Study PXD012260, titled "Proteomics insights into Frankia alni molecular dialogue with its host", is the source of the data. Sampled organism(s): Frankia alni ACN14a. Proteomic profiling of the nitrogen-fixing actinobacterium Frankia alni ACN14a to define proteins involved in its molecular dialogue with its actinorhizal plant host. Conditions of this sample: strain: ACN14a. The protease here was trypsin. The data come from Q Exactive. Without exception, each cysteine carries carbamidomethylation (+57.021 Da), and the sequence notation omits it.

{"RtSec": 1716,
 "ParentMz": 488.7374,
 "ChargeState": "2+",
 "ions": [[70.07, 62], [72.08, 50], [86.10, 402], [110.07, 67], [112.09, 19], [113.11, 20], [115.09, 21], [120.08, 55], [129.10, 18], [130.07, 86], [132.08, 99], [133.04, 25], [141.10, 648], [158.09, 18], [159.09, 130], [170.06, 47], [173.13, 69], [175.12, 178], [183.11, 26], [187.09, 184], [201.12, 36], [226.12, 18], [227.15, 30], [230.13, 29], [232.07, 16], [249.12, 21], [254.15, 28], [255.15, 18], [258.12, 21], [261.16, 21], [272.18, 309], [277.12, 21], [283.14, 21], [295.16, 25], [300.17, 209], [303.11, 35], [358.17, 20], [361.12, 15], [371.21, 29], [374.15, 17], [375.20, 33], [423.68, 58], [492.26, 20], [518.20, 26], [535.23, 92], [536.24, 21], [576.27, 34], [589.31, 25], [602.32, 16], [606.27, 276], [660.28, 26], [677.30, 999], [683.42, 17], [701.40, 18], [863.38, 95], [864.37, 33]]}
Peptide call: LWAACAER
Confidence in the match: secure, 99%
Modified residues: only the fixed ones; Monoisotopic mass: 975.4596 Da; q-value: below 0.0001; Source protein: methionine--tRNA ligase (metG, Q0RS10); Species: Frankia alni; Observed mass: 975.460 Da
Peak assignments:
immonium L/I: 86.10
immonium R-17: 112.09
immonium C(cam): 133.04
y1-17: 158.09
immonium W: 159.09
y1: 175.12
int WA-28: 230.13
int AC: 232.07
int WA: 258.12
a2: 272.18
b2: 300.17
int AAC: 303.11
y3-17: 358.17
int CAE: 361.12
b3: 371.21
int AACA: 374.15
y3: 375.20
y7-17^2: 423.68
y4-17: 518.20
y4: 535.23
y5: 606.27
y6-17: 660.28
y6: 677.30
y7: 863.38